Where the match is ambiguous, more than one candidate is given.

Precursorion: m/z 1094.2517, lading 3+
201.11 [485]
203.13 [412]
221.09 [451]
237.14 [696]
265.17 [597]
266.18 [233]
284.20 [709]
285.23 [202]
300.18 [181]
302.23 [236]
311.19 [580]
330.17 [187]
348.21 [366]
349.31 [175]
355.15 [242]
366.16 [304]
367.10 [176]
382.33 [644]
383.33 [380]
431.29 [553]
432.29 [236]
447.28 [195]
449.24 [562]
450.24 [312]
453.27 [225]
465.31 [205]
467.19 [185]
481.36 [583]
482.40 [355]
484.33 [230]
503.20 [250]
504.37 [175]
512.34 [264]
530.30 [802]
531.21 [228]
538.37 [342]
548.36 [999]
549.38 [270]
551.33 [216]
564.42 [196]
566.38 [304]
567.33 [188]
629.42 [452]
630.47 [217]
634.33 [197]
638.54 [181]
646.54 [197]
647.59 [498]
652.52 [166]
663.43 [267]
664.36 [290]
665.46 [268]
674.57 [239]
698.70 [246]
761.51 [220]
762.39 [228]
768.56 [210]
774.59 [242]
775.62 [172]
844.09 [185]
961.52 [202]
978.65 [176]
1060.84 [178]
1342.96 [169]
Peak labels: [(221.09, "y2"), (237.14, "a2"), (265.17, "b2"), (302.23, "y3-18"), (348.21, "b3-18"), (366.16, "b3"), (449.24, "b4-18"), (467.19, "b4"), (548.36, "b5-18"), (566.38, "b5"), (664.36, "y7"), (762.39, "b7")]
Rank 1: TYTTVVPVNAVSLSPLLNHVVLGGGQDASAVTT
Certainty: probable
Other contenders: nothing close
Mods: none; Calculated monoisotopic mass: 3279.7351 Da; Mass error: -0.5 ppm; Explained intensity: 26%; Bonds covered: 7 of 32; Neutral mass: 3279.733 Da; Cleavage: one end was not made by the enzyme

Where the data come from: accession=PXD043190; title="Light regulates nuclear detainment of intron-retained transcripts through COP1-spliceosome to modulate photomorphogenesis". Sample source (organism): Arabidopsis thaliana. The sample: genotype: DCS4 overexpression (Flag tag); treatment: immunoprecipitation bait DCS4 (Flag tag). The protease here was trypsin. Measured on Orbitrap Fusion (HCD). Expect fragment mass errors of up to 0.5 m/z.